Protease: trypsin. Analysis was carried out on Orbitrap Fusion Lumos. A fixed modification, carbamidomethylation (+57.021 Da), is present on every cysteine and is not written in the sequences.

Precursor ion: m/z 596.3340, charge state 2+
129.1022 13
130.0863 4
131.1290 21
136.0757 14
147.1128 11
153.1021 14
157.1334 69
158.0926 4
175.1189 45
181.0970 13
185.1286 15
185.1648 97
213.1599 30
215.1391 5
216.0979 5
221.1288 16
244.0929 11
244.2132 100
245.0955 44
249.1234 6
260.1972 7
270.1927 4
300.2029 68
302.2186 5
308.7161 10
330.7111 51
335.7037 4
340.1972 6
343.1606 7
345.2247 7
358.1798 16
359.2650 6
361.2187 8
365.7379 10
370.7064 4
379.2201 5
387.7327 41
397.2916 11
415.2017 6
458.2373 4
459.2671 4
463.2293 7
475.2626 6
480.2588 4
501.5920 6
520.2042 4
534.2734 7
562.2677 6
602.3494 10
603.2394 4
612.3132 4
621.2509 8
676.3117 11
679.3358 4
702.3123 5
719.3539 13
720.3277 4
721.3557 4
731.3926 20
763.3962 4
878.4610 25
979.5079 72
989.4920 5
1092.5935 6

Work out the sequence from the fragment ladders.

The precursor at m/z 596.3340, charge 2+, has a neutral mass of 1190.653 Da.

Reading from the C-terminal end, the y series starts at water plus a proton (19.018):
y1 147.1128: +128.0950 = K
y2 260.1972: +113.0844 = L/I
y3 359.2650: +99.0678 = V
y5 602.3494: +243.0844 = perhaps D + Q, or E + N, or G + W (order unknown)
y6 731.3926: +129.0432 = E
y7 878.4610: +147.0684 = F
y8 979.5079: +101.0469 = T
y9 1092.5935: +113.0856 = L/I
Difference between MH+ and the last y ion: 99.07 = V

Together the steps give VLTFE<243.0844>VLK, with each open stretch written as its mass. I and L are not distinguished.

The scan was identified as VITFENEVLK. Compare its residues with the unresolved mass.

- NE: calculated 243.086, observed 243.0844
Its calculated mass is 1190.655 Da, and the precursor gives 1190.653.

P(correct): 99%
Fragment annotation:
147.1128 → y1
260.1972 → y2
359.2650 → y3
602.3494 → y5
731.3926 → y6
878.4610 → y7
979.5079 → y8
1092.5935 → y9
213.1599 → b2
129.1022 → y1-H2O
130.0863 → y1-NH3
185.1648 → a2
343.1606 → int. NEV
520.2042 → int. FENE